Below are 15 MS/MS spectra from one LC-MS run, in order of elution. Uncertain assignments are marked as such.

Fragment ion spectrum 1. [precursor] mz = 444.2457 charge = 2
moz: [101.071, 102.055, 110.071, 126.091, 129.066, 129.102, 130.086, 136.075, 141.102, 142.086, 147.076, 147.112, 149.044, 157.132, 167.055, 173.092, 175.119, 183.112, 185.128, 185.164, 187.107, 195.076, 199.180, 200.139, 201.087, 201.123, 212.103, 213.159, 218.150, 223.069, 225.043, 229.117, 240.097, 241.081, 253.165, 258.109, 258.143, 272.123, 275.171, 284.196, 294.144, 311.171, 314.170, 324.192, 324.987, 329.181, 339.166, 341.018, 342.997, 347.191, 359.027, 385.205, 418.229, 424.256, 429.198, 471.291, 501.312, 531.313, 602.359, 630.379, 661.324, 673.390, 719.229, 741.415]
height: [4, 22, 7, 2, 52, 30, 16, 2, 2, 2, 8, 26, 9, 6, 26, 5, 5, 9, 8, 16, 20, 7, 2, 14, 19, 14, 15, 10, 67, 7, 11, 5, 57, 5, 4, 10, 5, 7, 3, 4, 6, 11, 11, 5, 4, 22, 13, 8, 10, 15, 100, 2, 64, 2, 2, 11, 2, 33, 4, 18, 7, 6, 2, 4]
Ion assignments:
y1 147.112
y2 218.150
y3 347.191
y4 418.229
y5 531.313
y6 630.379
b2 258.109
y1-H2O 129.102
y1-NH3 130.086
y2-H2O 200.139
y2-NH3 201.123
y7-NH3 741.415
b2-H2O 240.097
b2-NH3 241.081
b3-H2O 339.166
a1 102.055
a3 329.181
int(IA-CO) 157.132
int(AE-CO) 173.092
int(IA) 185.128
int(VI-CO) 185.164
int(AE) 201.087
int(VI) 213.159
int(AEA) 272.123
int(VIA) 284.196
int(IAE) 314.170
int(IAEA) 385.205
immonium Q 101.071
Ranking: {"EQVIAEAK": "99%"}
Formula: C38H66N10O14; Cleavages seen: 6 of 7; Observed mass: 886.477 Da

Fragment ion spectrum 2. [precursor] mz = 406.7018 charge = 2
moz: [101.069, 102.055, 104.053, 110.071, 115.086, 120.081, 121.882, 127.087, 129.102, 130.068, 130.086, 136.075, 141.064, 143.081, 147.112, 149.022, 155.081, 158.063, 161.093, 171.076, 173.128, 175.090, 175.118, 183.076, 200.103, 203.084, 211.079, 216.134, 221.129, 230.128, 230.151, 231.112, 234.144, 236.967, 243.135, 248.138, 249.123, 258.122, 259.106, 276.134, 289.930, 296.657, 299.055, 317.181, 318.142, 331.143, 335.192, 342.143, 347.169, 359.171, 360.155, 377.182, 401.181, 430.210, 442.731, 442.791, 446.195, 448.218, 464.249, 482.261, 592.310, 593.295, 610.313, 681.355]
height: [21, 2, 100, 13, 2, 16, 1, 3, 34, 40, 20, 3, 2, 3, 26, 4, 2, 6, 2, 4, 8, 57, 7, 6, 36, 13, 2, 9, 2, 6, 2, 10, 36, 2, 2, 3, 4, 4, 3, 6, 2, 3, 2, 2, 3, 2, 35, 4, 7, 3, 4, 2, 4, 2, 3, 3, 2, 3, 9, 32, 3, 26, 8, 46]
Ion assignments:
y1 147.112
y2 234.144
y3 335.192
y4 482.261
y5 610.313
y6 681.355
b2 203.084
b3 331.143
y1-H2O 129.102
y1-NH3 130.086
y2-H2O 216.134
y3-H2O 317.181
y4-H2O 464.249
y5-H2O 592.310
y5-NH3 593.295
y5-H2O²⁺ 296.657
a2 175.090
int(AQ) 200.103
int(FT-CO) 221.129
int(FT-H2O) 231.112
int(QF-CO) 248.138
int(FT) 249.123
int(QF) 276.134
int(AQF) 347.169
int(QFT-H2O) 359.171
int(QFT) 377.182
int(AQFT) 448.218
immonium Q 101.069
immonium M 104.053
immonium F 120.081
Ranking: {"MAQFTSK": "99%"}
Formula: C35H57N9O11S; Cleavages seen: 6 of 6; Observed mass: 811.389 Da

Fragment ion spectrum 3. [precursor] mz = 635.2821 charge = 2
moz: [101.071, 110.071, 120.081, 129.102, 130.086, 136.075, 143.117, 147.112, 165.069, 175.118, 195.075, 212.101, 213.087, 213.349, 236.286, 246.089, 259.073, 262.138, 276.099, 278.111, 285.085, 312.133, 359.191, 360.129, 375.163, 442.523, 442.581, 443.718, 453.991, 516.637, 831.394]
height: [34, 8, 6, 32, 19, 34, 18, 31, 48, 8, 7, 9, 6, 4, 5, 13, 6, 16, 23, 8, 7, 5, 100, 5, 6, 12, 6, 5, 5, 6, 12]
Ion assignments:
y1 147.112
y2 262.138
y3 359.191
y7 831.394
b2 276.099
y1-H2O 129.102
y1-NH3 130.086
b2-CH4SO 212.101
b2-NH3 259.073
b3-CH4SO 375.163
int(PD) 213.087
int(NM) 246.089
int(YN) 278.111
int(NMN) 360.129
immonium Q 101.071
immonium Y 136.075
Ranking: {"M[Oxidation]QYNMNIPDK": "99%"}
Formula: C53H84N14O18S2; Cleavages seen: 5 of 9; Observed mass: 1268.550 Da

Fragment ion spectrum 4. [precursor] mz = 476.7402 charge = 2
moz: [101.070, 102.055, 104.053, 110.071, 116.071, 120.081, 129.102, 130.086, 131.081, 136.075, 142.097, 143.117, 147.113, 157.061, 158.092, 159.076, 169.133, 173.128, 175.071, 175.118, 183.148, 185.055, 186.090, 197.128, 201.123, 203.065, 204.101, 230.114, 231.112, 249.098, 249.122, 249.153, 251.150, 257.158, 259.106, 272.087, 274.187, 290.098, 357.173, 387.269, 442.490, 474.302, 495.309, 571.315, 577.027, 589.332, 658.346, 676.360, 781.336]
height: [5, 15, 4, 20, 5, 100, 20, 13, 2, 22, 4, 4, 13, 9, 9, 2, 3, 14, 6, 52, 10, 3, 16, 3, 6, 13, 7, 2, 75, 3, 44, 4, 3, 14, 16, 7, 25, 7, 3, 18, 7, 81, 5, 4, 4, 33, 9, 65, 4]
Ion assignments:
y1 175.118
y2 274.187
y3 387.269
y4 474.302
y5 589.332
y6 676.360
y1-NH3 158.092
y2-NH3 257.158
y5-H2O 571.315
y6-H2O 658.346
b2-H2O 259.106
a1 102.055
a2 249.122
int(SI-CO) 173.128
int(SD-CO) 175.071
int(SD-H2O) 185.055
int(SI) 201.123
int(SD) 203.065
int(SDS-H2O) 272.087
int(SDS) 290.098
immonium F 120.081
Ranking: {"EFSDSIVR": "99%"}
Formula: C41H65N11O15; Cleavages seen: 6 of 7; Observed mass: 951.466 Da

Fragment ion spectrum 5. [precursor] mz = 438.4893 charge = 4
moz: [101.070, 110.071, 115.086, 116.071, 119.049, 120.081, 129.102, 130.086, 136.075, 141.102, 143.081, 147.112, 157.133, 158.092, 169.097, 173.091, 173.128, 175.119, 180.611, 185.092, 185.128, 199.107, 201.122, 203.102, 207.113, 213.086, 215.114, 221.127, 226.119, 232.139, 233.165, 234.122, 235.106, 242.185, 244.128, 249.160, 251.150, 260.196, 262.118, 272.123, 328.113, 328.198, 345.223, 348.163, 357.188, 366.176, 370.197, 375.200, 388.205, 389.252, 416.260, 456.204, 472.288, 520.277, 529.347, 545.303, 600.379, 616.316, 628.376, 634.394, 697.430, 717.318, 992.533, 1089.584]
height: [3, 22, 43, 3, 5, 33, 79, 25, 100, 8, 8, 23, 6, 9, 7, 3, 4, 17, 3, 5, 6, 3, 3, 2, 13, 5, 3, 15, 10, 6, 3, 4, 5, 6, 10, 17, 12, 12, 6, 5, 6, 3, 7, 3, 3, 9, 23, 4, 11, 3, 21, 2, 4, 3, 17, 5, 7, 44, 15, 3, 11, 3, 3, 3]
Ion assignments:
y1 147.112
y2 260.196
y5 634.394
y8 992.533
y9 1089.584
y9²⁺ 545.303
b2 143.081
y1-H2O 129.102
y1-NH3 130.086
y2-H2O 242.185
a2 115.086
int(DPD) 328.113
int(NFL) 375.200
int(KDPD) 456.204
int(YIKD) 520.277
int(PDDKNF) 717.318
immonium F 120.081
immonium Y 136.075
Ranking: {"AAYIKDPDDKNFLLK": "90%"}
Formula: C81H127N19O24; Cleavages seen: 6 of 14; Observed mass: 1749.928 Da
Further peaks fit a co-eluting peptide: HLHIDPAIALGR (3+, m/z 438.25): y1 175.119, y2 232.139, b2 251.150, y3 345.223, b3 388.205, y4 416.260, y5 529.347, y6 600.379, b5 616.316, y7 697.430

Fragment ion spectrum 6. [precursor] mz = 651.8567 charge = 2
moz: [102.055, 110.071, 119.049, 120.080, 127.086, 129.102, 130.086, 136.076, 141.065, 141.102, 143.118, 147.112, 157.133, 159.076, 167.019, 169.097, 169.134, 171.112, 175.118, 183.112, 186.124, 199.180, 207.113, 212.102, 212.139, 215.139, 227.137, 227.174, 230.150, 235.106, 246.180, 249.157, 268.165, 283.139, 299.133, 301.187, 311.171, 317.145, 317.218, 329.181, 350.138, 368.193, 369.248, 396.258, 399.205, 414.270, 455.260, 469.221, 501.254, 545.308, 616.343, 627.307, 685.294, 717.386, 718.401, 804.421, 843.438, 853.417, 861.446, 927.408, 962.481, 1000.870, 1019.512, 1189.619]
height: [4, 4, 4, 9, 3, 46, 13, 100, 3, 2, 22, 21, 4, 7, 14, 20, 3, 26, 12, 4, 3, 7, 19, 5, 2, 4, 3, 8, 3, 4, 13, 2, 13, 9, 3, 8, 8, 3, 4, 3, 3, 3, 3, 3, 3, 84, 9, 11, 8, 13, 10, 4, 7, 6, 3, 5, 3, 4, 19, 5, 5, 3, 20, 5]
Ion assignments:
y1 147.112
y2 246.180
y3 317.218
y4 414.270
y5 545.308
y6 616.343
y7 717.386
y8 804.421
y9 861.446
y11 1019.512
y13 1189.619
b2 171.112
y1-H2O 129.102
y1-NH3 130.086
y4-H2O 396.258
y9-H2O 843.438
y11-H2O²⁺ 501.254
a2 143.118
int(GT-H2O) 141.065
int(PA-CO) 141.102
int(GT) 159.076
int(PA) 169.097
int(PAV) 268.165
int(GSTA) 317.145
int(GLGT) 329.181
int(MPAV) 399.205
Ranking: {"IGLGTGSTAMPAVK": "99%"}
Formula: C56H99N15O18S; Cleavages seen: 12 of 13; Observed mass: 1301.699 Da

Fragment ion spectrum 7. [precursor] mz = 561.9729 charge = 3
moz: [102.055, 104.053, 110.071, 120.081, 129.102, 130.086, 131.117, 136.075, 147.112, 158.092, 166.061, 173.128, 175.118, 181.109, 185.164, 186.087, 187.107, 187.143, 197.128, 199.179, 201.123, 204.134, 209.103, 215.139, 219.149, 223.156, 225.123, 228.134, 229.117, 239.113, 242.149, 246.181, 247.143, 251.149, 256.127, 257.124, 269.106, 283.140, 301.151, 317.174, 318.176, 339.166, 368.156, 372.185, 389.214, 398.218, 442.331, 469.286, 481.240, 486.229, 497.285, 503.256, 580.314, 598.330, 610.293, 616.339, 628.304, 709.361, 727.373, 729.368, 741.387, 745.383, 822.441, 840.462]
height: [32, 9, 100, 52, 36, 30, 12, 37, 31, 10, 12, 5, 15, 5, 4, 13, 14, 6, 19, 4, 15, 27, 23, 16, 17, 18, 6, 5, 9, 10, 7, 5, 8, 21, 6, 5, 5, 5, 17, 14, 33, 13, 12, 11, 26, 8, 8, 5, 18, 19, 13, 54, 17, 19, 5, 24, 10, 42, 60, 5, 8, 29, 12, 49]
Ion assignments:
y1 147.112
y2 204.134
y3 318.176
y4 389.214
y5 503.256
y6 616.339
y7 745.383
b2 247.143
b4 497.285
b5 598.330
b6 727.373
b7 840.462
y1-H2O 129.102
y1-NH3 130.086
y2-NH3 187.107
y3-NH3 301.151
y4-NH3 372.185
y5-NH3 486.229
b6-H2O 709.361
b7-H2O 822.441
a2 219.149
int(NA-CO) 158.092
int(NA) 186.087
int(VE-CO) 201.123
int(IH-CO) 223.156
int(IN) 228.134
int(VE) 229.117
int(HT) 239.113
int(IH) 251.149
int(HTE) 368.156
int(FIH) 398.218
int(IHTE) 481.240
immonium E 102.055
immonium H 110.071
immonium F 120.081
Ranking: {"VFIHTELVEINANGK": "99%"}
Formula: C76H122N20O23; Cleavages seen: 12 of 14; Observed mass: 1682.897 Da

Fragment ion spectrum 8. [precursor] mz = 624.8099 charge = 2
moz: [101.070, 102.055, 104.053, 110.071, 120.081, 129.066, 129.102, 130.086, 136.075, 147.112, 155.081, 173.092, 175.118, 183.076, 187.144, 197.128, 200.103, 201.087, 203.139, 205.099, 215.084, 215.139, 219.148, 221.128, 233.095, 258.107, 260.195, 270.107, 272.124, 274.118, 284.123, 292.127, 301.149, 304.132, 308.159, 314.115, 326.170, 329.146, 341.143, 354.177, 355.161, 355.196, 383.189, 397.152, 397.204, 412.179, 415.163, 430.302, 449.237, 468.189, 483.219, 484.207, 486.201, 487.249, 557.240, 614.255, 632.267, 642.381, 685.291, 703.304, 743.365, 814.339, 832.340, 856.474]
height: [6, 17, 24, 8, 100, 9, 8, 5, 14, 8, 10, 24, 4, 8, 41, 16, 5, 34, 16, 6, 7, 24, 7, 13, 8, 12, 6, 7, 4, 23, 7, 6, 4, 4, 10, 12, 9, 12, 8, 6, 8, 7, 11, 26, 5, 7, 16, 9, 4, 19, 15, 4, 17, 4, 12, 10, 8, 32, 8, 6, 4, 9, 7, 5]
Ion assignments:
y2 203.139
b2 201.087
b7 632.267
b8 703.304
b9 832.340
b2-H2O 183.076
b3-H2O 314.115
b4-H2O 415.163
b5-H2O 486.201
b6-H2O 557.240
b7-H2O 614.255
b8-H2O 685.291
b9-H2O 814.339
a1 102.055
a2 173.092
a3 304.132
int(AAG) 200.103
int(GAE) 258.107
int(TAAG) 301.149
int(AGAE) 329.146
immonium M 104.053
Ranking: {"EAMTAAGAEITIA": "90%"}
Formula: C52H89N13O20S; Cleavages seen: 5 of 12; Observed mass: 1247.605 Da
Further peaks fit a co-eluting peptide: GSFVVDPDGIIK (2+, m/z 623.84): y1 147.112, y2 260.195, b3 292.127, y4 430.302, y6 642.381, y8 856.474

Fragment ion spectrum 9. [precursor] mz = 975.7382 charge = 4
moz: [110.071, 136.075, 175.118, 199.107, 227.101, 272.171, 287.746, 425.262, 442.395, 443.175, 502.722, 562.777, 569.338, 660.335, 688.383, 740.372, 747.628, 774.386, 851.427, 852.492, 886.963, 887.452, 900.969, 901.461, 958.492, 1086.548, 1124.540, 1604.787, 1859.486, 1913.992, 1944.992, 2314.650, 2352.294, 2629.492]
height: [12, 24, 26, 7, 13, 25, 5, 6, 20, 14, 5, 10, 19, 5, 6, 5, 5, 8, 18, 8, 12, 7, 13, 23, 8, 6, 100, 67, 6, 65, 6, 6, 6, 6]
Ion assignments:
y1 175.118
y3 425.262
y5 740.372
y9 1124.540
y9²⁺ 562.777
b5 569.338
b8 852.492
b13²⁺ 660.335
b15²⁺ 774.386
b16 1604.787
b17²⁺ 851.427
b18²⁺ 900.969
b19 1913.992
b28³⁺ 958.492
int(PE-CO) 199.107
int(PE) 227.101
int(PETD) 443.175
immonium H 110.071
immonium Y 136.075
Ranking: {"RLEVAPSVHGESGLDGPVLPETDYTGVPESAWELHR": "90%"}
Formula: C172H263N47O57; Cleavages seen: 13 of 35; Observed mass: 3898.924 Da

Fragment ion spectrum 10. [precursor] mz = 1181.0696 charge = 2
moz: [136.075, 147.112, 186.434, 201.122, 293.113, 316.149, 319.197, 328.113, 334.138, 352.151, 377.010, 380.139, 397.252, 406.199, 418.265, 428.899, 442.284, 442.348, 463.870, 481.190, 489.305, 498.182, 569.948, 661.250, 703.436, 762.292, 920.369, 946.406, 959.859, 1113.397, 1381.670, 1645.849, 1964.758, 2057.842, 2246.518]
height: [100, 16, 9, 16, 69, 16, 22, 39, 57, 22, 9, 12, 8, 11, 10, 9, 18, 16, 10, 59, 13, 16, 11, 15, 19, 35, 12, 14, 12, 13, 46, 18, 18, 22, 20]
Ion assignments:
y1 147.112
y3 319.197
y4 418.265
y5 489.305
y7 703.436
y13 1381.670
b3 352.151
b4 481.190
y2-NH3 201.122
b3-H2O 334.138
int(YE) 293.113
int(ISD) 316.149
int(PDD) 328.113
int(YEI) 406.199
immonium Y 136.075
Ranking: {"TSYEISDIAPDDSTYTIAVTAK": "90%"}
Formula: C103H161N23O40; Cleavages seen: 8 of 21; Observed mass: 2360.125 Da

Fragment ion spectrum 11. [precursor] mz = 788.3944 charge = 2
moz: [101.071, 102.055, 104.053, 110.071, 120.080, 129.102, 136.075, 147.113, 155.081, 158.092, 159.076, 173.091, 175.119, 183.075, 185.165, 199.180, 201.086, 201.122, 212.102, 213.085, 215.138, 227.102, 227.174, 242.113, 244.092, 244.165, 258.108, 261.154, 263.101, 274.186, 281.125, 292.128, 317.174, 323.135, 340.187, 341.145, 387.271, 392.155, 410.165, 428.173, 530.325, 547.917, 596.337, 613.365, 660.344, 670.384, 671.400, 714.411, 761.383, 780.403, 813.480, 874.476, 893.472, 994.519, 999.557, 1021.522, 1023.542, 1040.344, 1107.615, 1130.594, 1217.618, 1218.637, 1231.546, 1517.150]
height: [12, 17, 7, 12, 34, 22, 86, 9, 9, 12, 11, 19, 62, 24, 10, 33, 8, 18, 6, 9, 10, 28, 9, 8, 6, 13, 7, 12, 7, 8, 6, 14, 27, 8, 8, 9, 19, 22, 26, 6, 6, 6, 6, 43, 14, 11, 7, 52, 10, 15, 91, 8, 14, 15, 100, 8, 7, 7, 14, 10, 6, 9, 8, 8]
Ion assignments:
y1 175.119
y2 274.186
y3 387.271
y5 613.365
y6 714.411
y7 813.480
y8 999.557
y9 1130.594
b2 201.086
b3 258.108
y1-NH3 158.092
y5-NH3 596.337
b2-H2O 183.075
b4-H2O 341.145
b5-H2O 428.173
a1 102.055
a2 173.091
int(GT) 159.076
int(VT) 201.122
int(PE) 227.102
int(PEL) 340.187
immonium M 104.053
Ranking: {"EAGTSMWVTPELVR": "99%"}
Formula: C69H110N18O22S; Cleavages seen: 10 of 13; Observed mass: 1574.774 Da

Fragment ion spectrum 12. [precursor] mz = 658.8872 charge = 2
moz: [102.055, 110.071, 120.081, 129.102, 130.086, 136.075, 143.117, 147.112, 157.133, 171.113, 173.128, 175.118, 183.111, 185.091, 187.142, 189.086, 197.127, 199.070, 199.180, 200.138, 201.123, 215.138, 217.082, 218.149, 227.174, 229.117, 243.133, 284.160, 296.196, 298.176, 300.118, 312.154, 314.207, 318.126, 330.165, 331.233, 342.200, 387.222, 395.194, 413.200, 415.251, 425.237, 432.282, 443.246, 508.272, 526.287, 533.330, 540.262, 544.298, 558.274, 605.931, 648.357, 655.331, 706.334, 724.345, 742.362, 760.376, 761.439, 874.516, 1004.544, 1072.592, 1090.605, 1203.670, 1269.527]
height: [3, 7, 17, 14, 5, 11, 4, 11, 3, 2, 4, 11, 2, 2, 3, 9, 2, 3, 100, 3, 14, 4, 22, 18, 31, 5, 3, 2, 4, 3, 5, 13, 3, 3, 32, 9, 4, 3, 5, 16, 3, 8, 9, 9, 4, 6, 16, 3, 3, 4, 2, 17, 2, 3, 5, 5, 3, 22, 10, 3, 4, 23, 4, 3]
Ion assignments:
y1 147.112
y2 218.149
y3 331.233
y4 432.282
y5 533.330
y6 648.357
y7 761.439
y8 874.516
y10 1090.605
y11 1203.670
b2 227.174
b3 314.207
b4 443.246
y1-H2O 129.102
y1-NH3 130.086
y2-H2O 200.138
y2-NH3 201.123
y4-NH3 415.251
y10-H2O 1072.592
b3-H2O 296.196
b4-H2O 425.237
a2 199.180
int(TI-CO) 187.142
int(SE-CO) 189.086
int(TI-H2O) 197.127
int(SE-H2O) 199.070
int(TI) 215.138
int(SE) 217.082
int(LD) 229.117
int(EL) 243.133
int(DTT-H2O) 300.118
int(LSE-H2O) 312.154
int(DTT) 318.126
int(LSE) 330.165
int(LLD) 342.200
int(TTIA) 387.222
immonium E 102.055
Ranking: {"ILSELLDTTIAK": "99%"}
Formula: C59H105N13O20; Cleavages seen: 11 of 11; Observed mass: 1315.760 Da

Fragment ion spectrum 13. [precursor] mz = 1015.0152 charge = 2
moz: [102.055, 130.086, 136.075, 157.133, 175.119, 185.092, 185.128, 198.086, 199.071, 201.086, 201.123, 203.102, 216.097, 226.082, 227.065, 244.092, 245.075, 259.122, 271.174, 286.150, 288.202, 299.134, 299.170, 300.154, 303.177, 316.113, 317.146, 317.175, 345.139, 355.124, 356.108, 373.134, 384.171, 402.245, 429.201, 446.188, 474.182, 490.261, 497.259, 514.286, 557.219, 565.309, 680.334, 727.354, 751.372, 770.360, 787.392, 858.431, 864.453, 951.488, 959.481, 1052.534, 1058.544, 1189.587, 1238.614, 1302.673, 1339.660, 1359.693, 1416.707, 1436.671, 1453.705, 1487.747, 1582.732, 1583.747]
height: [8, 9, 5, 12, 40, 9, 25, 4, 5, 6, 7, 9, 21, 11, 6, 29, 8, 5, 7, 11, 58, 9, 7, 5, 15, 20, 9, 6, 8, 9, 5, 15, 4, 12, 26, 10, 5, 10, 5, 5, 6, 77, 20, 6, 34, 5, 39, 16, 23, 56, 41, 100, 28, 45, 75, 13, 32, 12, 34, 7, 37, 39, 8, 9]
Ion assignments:
y1 175.119
y2 288.202
y4 490.261
y7 787.392
y8 858.431
y9 959.481
y10 1058.544
y11 1189.587
y12 1302.673
y13 1359.693
y14 1416.707
y15 1487.747
b2 185.128
b4 429.201
b8 727.354
y2-NH3 271.174
y7-NH3 770.360
b11-H2O 1052.534
a2 157.133
int(AE) 201.086
int(VT) 201.123
int(ED-H2O) 227.065
int(ED) 245.075
int(IAGG) 299.170
int(DIA) 300.154
int(AED) 316.113
immonium E 102.055
Ranking: {"LAEDIAGGLMVTAPAESDLR": "99%"}
Formula: C86H145N23O31S; Cleavages seen: 14 of 19; Observed mass: 2028.016 Da
Further peaks fit a co-eluting peptide: TTNEENTWTSLADYVQR (2+, m/z 1014.47): b2 203.102, y2 303.177, b3 317.146, y3 402.245, b4 446.188, y4 565.309, y5 680.334, y6 751.372, y7 864.453, y8 951.488, y10 1238.614, y11 1339.660, y12 1453.705

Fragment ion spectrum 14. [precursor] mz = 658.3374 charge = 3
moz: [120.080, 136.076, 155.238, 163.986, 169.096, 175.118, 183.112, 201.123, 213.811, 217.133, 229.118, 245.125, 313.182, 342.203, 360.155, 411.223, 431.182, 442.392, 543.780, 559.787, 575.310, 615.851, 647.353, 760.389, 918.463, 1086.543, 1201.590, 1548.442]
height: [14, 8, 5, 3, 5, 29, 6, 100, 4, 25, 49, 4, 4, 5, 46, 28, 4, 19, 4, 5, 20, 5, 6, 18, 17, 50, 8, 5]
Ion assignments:
y1 175.118
y5 575.310
y7 760.389
y9 918.463
y11 1086.543
y11²⁺ 543.780
y12 1201.590
b2 229.118
b3 342.203
b4-H2O 411.223
a2 201.123
int(PA) 169.096
int(PFD) 360.155
immonium F 120.080
Ranking: {"DILSVPFDPASANAALTDR": "90%"}
Formula: C86H137N23O30; Cleavages seen: 8 of 18; Observed mass: 1971.990 Da

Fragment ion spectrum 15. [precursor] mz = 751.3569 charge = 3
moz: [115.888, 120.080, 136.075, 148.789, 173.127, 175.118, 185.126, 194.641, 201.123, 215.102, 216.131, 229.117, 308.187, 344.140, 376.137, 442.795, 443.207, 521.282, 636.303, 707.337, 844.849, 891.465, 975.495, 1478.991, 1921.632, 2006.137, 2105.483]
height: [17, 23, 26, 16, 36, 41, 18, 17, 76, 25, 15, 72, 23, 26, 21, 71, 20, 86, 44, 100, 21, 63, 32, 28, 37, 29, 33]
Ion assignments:
y1 175.118
y4 521.282
y5 636.303
y6 707.337
y8 891.465
b2 215.102
b4 443.207
int(PMM[Oxidation]) 376.137
immonium F 120.080
Ranking: {"VDIDLSIDDPMM[Oxidation]ALADQFAR": "55%", "VDIDLSIDDPM[Oxidation]MALADQFAR": "35%"}
Observed mass: 2251.049 Da

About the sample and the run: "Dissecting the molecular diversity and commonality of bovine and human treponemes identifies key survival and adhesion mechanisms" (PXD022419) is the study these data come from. Peptides were produced with trypsin as the protease. Instrument used: Q Exactive.